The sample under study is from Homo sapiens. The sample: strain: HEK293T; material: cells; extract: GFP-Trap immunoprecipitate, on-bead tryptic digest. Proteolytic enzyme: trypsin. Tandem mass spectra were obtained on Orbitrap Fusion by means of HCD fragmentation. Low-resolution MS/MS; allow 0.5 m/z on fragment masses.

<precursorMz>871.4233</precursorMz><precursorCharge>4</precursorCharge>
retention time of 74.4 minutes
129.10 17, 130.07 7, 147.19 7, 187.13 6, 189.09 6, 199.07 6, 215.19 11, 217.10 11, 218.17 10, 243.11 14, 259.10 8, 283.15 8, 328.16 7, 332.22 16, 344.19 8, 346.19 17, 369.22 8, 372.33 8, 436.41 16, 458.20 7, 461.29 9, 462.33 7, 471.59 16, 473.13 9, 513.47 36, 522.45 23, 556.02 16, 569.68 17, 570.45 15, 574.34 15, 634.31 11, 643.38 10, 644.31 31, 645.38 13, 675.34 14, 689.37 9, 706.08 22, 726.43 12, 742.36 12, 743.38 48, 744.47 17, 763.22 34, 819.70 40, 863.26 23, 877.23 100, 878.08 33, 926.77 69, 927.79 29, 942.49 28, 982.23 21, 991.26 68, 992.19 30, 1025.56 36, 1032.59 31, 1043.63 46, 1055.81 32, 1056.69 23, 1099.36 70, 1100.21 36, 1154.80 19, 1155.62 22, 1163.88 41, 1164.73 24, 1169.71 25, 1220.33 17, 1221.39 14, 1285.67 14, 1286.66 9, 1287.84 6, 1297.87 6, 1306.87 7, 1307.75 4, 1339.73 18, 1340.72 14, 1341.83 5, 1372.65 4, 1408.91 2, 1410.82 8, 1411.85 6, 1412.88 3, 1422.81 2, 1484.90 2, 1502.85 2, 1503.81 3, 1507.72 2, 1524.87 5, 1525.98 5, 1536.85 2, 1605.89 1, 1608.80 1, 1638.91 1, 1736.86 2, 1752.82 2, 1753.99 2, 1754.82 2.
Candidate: KEEQEVQATLESEEVDLN(+0.98)AGLHGNWTLENAK - 0.55; or KEEQEVQATLESEEVDLNAGLHGNWTLENAK isolated at M+1 - 0.40
Deamidation and a 13C precursor both add about 1 Da.
Protein's organism: Homo sapiens | Measured neutral mass: 3481.664 Da
Ions assigned, taking the likeliest candidate: 147.19 -> y(1)+, 218.17 -> y(2)+, 332.22 -> y(3)+, 461.29 -> y(4)+, 574.34 -> y(5)+, 675.34 -> y(6)+, 1032.59 -> y(9)+, 1169.71 -> y(10)+, 1339.73 -> y(12)+, 1410.82 -> y(13)+, 706.08 -> y(13)++, 1525.98 -> y(14)+, 1638.91 -> y(15)+, 819.70 -> y(15)++, 1753.99 -> y(16)+, 877.23 -> y(16)++, 926.77 -> y(17)++, 991.26 -> y(18)++, 1055.81 -> y(19)++, 1099.36 -> y(20)++, 1163.88 -> y(21)++, 1306.87 -> y(24)++, 644.31 -> b(5)+, 743.38 -> b(6)+, 372.33 -> b(6)++, 436.41 -> b(7)++, 942.49 -> b(8)+, 1043.63 -> b(9)+, 522.45 -> b(9)++, 1285.67 -> b(11)+, 643.38 -> b(11)++, 1372.65 -> b(12)+, 1297.87 -> y(24)-H2O++, 369.22 -> b(3)-H2O+, 726.43 -> b(6)-NH3+, 1025.56 -> b(9)-H2O+, 1502.85 -> b(27)-H2O++, 645.38 -> b(5)+ 13C, 744.47 -> b(6)+ 13C, 1286.66 -> b(11)+ 13C, 1340.72 -> y(12)+ 13C, 1411.85 -> y(13)+ 13C, 1754.82 -> y(16)+ 13C